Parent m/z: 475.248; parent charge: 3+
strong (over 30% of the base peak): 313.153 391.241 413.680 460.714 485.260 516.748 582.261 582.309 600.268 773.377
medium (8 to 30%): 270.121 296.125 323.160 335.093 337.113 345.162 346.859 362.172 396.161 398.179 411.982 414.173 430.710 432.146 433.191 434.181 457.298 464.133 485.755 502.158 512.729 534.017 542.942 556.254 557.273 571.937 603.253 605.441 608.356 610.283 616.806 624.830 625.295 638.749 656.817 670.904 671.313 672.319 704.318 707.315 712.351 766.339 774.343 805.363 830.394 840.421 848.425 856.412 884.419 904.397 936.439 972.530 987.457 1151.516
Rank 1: IM[+15.9949]VSRSEVDMLK, 60%
Precursor neutral mass: 1422.722 Da
Identified fragments: y3+ = 391.241, y10++ = 582.309

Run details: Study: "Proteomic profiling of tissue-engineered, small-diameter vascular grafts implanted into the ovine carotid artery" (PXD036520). organism=Ovis aries. Enzyme used for proteolysis: trypsin. Acquisition was done on timsTOF Pro.